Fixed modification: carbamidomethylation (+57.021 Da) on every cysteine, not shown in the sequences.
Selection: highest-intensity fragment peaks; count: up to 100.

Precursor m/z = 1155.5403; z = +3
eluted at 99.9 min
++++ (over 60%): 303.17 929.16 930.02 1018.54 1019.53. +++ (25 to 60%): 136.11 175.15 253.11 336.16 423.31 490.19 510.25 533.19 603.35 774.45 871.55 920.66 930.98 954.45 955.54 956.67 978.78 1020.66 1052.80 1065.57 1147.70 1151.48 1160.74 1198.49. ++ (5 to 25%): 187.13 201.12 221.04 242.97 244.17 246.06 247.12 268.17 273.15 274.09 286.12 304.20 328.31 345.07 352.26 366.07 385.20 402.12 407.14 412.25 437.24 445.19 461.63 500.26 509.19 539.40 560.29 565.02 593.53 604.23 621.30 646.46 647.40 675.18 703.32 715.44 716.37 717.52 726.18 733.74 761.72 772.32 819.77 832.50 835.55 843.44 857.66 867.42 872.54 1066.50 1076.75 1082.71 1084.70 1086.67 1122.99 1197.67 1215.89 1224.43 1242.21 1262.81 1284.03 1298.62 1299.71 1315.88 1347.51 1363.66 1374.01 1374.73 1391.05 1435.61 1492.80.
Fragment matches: 136.11 (Imm-Y), 175.15 (y(1)), 221.04 (b(2)), 303.17 (y(2)), 336.16 (b(3)), 407.14 (b(4)), 490.19 (b(5)-H2O), 510.25 (y(9)^2+), 533.19 (y(4)), 603.35 (b(6)-H2O), 604.23 (b(6)-H2O isotope), 621.30 (b(6)), 646.46 (y(5)), 716.37 (y(19)^3+), 717.52 (y(6)), 774.45 (y(7)), 835.55 (b(8)), 871.55 (b(16)^2+), 929.16 (b(17)^2+), 954.45 (b(9)-H2O), 978.78 (b(18)^2+), 1018.54 (y(9)), 1224.43 (b(22)^2+), 1315.88 (y(23)^2+), 1374.73 (b(25)^2+)
Proposed sequence: YGDATLVDHLAYDGLHDVFTDQPM(ox)GALTEQR - 0.99
Modifications: oxidation on M24
Calculated monoisotopic mass: 3463.5990 Da
Share of listed intensity explained: 37%
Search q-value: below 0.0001
Source protein: Probable acetyl-CoA acetyltransferase (MSMEG_4920, A0R1Y7)
Protein positions: 130-160
Stretches of unproven order: Y1-G2, T5-L6, V7-D8, H9-Y12, D13-H16, F19-Q22, P23-M24, T28-E29

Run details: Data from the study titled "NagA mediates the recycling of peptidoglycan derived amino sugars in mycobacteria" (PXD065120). Biological source: Mycolicibacterium smegmatis. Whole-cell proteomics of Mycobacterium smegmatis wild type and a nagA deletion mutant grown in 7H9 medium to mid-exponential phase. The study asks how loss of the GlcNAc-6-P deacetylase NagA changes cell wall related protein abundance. Protein digestion was performed with trypsin. Acquisition was done on Orbitrap Fusion. Low-resolution MS/MS; allow 0.5 m/z on fragment masses.